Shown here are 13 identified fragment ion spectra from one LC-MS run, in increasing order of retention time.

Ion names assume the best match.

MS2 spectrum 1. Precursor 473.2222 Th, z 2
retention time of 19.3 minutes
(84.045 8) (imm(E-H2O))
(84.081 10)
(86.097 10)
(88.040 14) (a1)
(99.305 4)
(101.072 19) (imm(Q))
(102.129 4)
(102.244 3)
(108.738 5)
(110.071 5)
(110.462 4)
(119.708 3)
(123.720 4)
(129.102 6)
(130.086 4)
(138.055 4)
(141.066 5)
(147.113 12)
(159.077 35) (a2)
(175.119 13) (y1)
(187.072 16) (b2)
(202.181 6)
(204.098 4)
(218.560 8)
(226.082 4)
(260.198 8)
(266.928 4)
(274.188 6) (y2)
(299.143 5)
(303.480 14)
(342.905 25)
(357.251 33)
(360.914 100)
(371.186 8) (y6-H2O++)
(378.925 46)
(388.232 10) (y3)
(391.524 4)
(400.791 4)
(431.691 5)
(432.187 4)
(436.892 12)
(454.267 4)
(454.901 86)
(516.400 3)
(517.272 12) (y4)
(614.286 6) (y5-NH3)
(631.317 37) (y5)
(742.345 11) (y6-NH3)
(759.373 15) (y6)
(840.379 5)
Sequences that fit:
  DAQNENVR (confidence 99%)

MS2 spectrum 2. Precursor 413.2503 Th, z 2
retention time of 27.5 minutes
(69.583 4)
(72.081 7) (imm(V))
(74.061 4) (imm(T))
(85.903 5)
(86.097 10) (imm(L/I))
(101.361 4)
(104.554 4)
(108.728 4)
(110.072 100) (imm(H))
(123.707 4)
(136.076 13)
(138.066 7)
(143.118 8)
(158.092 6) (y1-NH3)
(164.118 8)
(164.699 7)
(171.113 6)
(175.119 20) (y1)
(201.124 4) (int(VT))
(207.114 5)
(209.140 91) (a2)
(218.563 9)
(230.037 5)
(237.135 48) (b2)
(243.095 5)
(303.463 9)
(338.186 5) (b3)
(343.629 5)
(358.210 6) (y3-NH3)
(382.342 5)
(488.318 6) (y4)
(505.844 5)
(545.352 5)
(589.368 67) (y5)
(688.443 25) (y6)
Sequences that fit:
  HVTITVR (confidence 98%)

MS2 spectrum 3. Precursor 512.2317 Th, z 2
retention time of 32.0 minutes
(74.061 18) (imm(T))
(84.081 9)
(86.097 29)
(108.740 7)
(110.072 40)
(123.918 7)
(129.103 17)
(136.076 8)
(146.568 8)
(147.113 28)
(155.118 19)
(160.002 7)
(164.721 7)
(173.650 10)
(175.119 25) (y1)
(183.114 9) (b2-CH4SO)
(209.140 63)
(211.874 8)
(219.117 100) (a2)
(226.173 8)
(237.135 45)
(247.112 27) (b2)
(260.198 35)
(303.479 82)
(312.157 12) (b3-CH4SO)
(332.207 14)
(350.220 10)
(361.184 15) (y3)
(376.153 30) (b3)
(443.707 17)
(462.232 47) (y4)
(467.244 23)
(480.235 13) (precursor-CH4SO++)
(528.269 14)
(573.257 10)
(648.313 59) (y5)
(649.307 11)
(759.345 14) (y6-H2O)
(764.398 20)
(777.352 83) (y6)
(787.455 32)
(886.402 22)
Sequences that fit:
  M(ox)VEWTADR (confidence 99%)

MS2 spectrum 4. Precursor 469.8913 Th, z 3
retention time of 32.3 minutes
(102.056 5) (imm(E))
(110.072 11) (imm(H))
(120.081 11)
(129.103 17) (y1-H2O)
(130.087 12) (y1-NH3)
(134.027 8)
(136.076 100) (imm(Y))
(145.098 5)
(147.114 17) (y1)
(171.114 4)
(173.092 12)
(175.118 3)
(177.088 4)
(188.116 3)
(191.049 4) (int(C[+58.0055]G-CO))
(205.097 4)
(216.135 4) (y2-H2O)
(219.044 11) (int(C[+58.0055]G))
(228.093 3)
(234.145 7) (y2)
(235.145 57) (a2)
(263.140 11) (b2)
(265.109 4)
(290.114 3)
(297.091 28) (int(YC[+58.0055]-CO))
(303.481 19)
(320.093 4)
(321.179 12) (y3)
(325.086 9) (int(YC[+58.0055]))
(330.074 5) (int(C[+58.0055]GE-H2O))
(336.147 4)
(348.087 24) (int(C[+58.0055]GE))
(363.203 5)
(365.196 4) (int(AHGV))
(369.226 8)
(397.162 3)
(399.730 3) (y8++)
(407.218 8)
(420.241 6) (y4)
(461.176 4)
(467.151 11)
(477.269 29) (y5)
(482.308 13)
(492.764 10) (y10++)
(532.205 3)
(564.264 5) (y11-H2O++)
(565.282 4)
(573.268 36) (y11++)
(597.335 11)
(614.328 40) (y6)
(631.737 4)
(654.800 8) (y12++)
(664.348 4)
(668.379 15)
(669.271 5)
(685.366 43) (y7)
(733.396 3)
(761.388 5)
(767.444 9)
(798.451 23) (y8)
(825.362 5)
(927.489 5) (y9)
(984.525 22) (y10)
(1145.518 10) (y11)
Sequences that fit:
  VYC[+58.0055]GEIAHGVSSK (confidence 90%)

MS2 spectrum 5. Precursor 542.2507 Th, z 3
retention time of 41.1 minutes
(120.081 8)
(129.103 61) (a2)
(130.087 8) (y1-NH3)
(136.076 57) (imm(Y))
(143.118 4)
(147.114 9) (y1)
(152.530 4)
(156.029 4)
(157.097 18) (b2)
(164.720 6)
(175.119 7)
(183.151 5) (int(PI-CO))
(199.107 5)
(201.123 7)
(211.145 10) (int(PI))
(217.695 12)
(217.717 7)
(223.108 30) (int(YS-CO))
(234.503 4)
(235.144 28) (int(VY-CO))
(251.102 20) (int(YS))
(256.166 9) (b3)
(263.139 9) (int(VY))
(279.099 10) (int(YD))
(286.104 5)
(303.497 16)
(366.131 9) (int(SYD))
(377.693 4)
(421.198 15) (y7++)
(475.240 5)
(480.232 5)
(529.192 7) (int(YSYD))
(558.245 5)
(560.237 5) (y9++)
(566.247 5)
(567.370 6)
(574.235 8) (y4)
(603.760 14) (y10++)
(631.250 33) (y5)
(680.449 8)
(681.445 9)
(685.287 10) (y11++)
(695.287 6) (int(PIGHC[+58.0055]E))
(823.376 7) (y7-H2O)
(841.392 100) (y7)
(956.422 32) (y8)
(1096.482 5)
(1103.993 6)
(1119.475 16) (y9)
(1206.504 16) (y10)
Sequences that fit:
  GVVYSYDPIGHC[+58.0055]EK (confidence 90%)

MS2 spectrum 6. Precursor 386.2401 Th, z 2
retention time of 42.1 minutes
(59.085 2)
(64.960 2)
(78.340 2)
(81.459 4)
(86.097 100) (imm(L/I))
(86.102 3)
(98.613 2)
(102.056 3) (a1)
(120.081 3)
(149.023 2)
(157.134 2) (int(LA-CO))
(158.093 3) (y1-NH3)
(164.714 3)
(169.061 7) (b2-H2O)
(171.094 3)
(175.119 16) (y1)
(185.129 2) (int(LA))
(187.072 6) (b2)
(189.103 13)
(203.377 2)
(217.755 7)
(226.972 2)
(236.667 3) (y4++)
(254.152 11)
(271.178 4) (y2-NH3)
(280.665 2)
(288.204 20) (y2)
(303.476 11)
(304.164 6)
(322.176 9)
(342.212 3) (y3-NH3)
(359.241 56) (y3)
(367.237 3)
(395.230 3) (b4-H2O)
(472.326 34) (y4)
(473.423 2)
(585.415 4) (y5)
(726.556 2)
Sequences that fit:
  EGILALR (confidence 99%)

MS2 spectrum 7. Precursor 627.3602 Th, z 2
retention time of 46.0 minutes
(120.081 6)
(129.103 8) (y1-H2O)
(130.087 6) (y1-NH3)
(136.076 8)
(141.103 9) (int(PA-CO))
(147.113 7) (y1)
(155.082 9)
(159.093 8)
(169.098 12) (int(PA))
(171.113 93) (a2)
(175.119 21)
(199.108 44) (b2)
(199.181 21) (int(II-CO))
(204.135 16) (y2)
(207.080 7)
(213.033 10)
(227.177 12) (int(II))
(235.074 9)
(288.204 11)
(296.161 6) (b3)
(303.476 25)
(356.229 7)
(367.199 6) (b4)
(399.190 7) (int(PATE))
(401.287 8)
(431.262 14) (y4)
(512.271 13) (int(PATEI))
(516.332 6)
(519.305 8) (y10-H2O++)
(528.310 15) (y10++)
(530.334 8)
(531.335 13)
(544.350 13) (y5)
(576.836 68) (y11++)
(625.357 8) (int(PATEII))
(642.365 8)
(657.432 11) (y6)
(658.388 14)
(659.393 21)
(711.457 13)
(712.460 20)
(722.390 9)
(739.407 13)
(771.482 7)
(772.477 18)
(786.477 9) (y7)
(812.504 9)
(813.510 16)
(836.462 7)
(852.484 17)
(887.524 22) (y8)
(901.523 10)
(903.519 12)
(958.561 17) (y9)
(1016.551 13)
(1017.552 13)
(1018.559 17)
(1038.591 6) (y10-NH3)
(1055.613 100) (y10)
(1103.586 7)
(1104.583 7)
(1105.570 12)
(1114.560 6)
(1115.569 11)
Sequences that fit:
  TPPATEIINIGK (confidence 99%)

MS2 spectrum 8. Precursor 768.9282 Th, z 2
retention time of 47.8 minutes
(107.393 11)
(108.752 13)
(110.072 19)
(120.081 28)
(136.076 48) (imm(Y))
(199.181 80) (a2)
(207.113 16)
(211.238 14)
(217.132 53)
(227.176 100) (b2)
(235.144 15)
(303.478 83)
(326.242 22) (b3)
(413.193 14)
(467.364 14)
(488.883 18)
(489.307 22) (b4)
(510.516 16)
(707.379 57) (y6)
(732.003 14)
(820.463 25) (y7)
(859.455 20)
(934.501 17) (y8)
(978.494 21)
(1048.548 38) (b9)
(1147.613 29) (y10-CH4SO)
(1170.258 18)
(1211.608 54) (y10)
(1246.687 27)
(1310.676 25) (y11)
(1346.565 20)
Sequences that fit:
  LIVYNNLAM(ox)TQIK (confidence 99%)

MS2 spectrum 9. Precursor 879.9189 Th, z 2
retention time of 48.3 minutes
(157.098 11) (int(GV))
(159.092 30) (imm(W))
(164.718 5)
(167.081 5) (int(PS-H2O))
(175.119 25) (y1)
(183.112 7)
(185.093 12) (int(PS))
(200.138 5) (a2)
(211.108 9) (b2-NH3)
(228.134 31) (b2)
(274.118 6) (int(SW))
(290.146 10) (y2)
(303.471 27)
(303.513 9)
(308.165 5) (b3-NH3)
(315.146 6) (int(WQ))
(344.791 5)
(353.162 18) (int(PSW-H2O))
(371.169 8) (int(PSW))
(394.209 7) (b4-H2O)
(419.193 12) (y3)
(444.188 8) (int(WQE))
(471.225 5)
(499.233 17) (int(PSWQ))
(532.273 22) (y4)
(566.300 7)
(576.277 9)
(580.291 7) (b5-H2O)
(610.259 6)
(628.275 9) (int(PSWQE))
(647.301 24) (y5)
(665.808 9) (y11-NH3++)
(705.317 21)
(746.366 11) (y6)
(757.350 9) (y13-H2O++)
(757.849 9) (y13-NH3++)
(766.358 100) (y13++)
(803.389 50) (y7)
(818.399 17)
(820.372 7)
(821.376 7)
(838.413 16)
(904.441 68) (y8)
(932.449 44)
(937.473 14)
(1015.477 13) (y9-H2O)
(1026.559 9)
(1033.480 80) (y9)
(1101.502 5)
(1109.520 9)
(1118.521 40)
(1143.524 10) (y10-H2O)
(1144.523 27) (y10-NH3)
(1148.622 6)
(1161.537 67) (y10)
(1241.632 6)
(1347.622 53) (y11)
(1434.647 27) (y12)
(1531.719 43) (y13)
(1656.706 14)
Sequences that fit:
  LNPSWQETGVDIEDR (confidence 99%)

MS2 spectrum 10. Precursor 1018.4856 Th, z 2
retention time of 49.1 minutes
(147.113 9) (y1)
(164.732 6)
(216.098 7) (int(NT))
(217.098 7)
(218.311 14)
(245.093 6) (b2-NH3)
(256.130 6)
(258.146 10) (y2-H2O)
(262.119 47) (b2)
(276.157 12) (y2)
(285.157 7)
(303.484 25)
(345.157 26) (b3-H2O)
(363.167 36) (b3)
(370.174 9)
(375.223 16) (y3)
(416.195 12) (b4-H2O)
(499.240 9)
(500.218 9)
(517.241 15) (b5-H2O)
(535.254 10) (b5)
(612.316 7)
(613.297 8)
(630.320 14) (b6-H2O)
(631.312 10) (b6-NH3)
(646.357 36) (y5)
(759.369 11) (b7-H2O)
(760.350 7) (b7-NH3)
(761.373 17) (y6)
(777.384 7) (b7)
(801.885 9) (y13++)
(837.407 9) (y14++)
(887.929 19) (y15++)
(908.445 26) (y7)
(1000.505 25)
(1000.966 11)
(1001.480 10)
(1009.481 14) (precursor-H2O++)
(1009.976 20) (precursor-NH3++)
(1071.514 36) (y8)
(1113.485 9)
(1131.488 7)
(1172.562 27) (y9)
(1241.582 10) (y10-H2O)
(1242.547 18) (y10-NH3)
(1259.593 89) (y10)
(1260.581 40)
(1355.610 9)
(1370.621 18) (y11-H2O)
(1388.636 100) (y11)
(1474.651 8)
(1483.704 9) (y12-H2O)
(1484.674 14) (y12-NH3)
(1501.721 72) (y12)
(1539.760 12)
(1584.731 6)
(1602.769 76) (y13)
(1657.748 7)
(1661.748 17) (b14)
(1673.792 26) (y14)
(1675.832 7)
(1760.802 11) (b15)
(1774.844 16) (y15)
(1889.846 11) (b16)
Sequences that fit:
  FNTATLESTYFDRDVEK (confidence 99%)

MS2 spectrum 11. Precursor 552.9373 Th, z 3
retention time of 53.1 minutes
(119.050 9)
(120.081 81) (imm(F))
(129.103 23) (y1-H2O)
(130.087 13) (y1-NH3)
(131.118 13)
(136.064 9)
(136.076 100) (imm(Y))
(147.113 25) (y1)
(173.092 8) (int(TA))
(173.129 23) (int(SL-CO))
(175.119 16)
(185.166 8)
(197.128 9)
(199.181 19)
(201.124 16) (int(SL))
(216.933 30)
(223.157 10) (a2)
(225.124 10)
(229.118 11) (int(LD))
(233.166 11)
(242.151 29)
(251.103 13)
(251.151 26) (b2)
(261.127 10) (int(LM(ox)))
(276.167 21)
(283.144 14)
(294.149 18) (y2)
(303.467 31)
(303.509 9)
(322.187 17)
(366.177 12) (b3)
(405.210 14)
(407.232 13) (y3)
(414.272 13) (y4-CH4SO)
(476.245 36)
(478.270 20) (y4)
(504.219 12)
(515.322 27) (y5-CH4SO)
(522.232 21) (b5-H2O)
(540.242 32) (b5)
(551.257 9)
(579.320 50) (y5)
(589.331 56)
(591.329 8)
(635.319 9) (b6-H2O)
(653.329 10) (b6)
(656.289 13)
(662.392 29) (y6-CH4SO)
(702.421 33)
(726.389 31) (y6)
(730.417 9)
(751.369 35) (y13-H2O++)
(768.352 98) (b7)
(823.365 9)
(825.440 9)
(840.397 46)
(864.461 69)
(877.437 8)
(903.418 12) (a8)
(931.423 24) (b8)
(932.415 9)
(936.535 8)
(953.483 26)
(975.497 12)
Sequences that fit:
  HLDSSLDYFTALM(ox)K (confidence 99%)
Probable co-eluting peptide: FAHENGIALIIAETR, 3+, precursor 552.30. Ions: y1 (175.119), y2 (276.167), y3 (405.210), y4 (476.245), y5 (589.331), y6 (702.421), b8 (840.397), b9 (953.483)

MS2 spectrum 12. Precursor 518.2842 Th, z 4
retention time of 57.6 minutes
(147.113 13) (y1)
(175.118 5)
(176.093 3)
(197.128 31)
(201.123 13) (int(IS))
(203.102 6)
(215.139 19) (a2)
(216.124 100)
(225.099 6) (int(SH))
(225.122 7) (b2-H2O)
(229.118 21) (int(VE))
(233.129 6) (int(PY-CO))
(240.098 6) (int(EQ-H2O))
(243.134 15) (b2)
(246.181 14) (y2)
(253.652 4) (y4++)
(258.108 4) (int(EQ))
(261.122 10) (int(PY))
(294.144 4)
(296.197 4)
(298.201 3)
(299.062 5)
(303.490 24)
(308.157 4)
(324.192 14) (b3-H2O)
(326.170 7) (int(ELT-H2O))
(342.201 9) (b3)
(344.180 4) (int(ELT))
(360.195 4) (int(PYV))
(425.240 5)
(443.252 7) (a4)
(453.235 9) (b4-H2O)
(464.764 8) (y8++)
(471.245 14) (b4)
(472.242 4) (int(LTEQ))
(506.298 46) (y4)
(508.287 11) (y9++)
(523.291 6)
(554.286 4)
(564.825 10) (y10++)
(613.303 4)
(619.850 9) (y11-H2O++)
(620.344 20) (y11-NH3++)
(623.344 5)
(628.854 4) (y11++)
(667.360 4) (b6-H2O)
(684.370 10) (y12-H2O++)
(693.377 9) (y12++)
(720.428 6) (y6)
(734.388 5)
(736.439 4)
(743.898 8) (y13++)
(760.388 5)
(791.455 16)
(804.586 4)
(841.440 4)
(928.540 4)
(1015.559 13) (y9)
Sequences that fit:
  EIVELTEQISHATIPYVK (confidence 99%)

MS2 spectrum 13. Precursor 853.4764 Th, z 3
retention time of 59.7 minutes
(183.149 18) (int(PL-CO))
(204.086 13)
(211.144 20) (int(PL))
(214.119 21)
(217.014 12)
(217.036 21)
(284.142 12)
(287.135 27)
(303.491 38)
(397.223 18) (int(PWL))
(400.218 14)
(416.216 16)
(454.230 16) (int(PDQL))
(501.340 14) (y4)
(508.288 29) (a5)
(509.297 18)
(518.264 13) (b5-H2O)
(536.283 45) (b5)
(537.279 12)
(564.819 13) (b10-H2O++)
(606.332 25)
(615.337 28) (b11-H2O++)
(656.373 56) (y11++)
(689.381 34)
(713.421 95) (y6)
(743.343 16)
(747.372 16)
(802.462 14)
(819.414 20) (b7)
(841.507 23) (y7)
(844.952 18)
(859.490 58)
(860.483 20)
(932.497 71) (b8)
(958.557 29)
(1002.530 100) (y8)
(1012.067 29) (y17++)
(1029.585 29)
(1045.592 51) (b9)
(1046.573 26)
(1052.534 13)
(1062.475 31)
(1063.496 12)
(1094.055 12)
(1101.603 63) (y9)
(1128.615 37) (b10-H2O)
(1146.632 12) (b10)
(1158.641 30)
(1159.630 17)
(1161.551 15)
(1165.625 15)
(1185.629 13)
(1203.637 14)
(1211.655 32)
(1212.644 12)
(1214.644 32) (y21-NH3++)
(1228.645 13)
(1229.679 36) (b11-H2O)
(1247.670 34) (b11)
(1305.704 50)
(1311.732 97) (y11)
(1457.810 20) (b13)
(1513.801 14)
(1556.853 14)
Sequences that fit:
  LAVDHPWLLTTPLVC[+58.0055]KPDQLIK (confidence 90%)
Probable co-eluting peptide: SAQIFEAVGLGSDLVAK, 2+, precursor 852.97. Ions: b3 (287.135), b4 (400.218), y7 (689.381), y8 (802.462), y9 (859.490), y10 (958.557), y12 (1158.641), y13 (1305.704)

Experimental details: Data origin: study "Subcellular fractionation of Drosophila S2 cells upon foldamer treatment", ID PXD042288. Organism of origin: Drosophila melanogaster. Peptides were generated by digestion with trypsin. Fragmentation: HCD; instrument: Q Exactive HF.